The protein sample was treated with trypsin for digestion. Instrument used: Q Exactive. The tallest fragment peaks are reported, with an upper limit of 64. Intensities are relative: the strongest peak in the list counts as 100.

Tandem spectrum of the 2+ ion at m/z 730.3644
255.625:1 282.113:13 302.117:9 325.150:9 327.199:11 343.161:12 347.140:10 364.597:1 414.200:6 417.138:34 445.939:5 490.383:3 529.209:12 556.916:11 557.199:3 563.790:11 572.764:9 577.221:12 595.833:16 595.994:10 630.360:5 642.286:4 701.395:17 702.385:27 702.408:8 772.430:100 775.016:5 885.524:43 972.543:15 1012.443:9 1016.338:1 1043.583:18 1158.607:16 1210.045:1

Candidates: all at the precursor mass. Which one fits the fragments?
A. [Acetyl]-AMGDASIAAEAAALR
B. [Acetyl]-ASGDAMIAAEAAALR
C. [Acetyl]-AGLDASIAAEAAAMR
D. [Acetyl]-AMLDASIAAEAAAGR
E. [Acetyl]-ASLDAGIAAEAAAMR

[Acetyl]-AMGDASIAAEAAALR, option A. Ion types: b and y; matched: 9 for A, 4 for B, 0 for C, 0 for D and 0 for E.

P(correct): 99%
Peak identities:
y6	630.360
y7	701.395
y8	772.430
y9	885.524
y10	972.543
y11	1043.583
y12	1158.607
b3	302.117
b4	417.138
b6-H2O	557.199
b11-H2O	1012.443
AAEA internal	343.161